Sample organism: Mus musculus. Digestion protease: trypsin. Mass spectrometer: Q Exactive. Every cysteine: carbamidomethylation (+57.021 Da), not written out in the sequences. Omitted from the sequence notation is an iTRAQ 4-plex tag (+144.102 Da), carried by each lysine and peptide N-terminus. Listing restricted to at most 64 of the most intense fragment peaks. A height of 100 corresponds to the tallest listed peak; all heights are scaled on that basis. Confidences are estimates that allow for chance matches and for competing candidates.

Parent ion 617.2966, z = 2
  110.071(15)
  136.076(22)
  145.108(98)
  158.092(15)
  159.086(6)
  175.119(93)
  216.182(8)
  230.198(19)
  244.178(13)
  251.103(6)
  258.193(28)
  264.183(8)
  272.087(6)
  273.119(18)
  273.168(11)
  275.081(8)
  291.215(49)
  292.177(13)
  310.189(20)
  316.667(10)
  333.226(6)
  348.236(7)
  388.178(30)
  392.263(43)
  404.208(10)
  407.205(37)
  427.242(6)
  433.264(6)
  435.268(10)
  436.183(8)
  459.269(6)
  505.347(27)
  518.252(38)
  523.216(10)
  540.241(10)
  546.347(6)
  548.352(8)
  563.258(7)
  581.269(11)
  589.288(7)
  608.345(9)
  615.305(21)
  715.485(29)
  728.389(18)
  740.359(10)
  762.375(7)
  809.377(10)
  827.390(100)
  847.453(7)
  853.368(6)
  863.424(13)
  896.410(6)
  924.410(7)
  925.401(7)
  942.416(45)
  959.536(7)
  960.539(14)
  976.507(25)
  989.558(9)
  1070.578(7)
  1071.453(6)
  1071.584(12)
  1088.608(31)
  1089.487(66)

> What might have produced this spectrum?
FN(deam)SSISYDR
Probability: 99%

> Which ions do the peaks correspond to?
imm Y 136.076
intact tag 145.108
y(1)-NH3 158.092
y(1) 175.119
a(1) 264.183
y(2)-NH3 273.119
b(1) 292.177
b(2) 407.205
y(3)-NH3 436.183
y(4)-NH3 523.216
y(4) 540.241
b(4)-H2O 563.258
b(4) 581.269
y(6) 740.359
y(7)-H2O 809.377
y(7) 827.390
y(8)-H2O 924.410
y(8) 942.416

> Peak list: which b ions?
b1, b2 and b4.